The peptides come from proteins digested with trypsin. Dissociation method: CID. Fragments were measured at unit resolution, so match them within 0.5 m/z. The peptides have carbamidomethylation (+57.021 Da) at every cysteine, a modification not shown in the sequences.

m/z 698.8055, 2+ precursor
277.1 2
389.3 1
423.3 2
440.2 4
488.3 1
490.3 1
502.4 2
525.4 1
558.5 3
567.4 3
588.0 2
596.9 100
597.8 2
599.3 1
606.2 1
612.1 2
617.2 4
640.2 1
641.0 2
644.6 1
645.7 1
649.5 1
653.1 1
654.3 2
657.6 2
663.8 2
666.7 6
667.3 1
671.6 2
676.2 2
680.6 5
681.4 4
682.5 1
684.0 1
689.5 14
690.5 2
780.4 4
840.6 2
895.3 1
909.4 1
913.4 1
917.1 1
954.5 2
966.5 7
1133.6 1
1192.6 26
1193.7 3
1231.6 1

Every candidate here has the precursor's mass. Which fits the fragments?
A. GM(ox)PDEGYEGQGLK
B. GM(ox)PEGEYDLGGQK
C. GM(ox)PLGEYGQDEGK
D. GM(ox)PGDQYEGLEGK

B
The matched b and y ions number 5 for A, 10 for B, 3 for C and 3 for D.

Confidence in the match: high
Ion assignments: 389.3 = y4+; 502.4 = y5+; 596.9 = y11++; 617.2 = b6+; 689.5 = precursor-H2O++; 895.3 = b8+; 966.5 = y9+; 1192.6 = y11+; 1193.7 = y11+ M+1